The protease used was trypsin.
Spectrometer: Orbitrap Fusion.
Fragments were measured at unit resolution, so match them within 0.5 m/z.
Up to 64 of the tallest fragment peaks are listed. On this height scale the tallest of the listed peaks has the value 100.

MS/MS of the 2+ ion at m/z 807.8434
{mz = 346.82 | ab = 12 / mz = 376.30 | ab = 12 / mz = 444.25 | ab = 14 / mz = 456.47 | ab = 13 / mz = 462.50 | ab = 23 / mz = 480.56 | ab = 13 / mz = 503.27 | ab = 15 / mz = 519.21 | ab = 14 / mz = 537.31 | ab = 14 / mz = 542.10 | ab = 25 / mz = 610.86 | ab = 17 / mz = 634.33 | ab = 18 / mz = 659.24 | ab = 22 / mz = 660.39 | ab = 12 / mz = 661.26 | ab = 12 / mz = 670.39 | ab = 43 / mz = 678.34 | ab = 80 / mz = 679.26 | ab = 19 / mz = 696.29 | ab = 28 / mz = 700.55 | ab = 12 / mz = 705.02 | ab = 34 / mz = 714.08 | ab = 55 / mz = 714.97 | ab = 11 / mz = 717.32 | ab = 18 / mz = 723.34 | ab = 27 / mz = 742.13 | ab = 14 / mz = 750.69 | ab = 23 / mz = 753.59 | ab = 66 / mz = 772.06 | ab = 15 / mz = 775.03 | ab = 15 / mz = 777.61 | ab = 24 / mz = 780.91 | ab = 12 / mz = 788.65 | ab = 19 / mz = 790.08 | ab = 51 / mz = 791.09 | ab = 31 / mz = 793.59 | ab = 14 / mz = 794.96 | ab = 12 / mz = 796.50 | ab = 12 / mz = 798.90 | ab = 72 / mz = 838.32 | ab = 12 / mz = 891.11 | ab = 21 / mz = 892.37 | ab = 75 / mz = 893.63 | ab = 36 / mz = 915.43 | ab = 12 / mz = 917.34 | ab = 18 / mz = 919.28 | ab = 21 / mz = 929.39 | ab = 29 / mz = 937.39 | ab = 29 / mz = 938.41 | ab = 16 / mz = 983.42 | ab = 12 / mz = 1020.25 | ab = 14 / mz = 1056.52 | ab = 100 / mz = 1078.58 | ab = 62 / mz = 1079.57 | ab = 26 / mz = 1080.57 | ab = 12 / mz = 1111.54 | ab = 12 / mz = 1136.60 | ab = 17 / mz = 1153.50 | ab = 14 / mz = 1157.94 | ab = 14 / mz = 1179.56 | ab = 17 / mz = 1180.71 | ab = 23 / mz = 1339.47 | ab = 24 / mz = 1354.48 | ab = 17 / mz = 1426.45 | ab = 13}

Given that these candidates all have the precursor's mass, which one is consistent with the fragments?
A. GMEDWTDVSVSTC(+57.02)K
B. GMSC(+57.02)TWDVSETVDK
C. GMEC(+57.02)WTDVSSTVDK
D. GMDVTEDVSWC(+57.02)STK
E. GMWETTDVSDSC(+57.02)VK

Option: B; peptide: GMSC(+57.02)TWDVSETVDK.

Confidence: 99%
Assignments: 444.25 y4-H2O, 462.50 y4, 519.21 b5-H2O, 537.31 b5, 670.39 y11++, 678.34 y6, 679.26 y6 isotope, 714.08 y12++, 723.34 b6, 777.61 y7, 798.90 prec-H2O++, 838.32 b7, 892.37 y8, 919.28 b8-H2O, 937.39 b8, 938.41 b8 isotope, 1078.58 y9, 1079.57 y9 isotope, 1153.50 b10, 1179.56 y10, 1339.47 y11, 1426.45 y12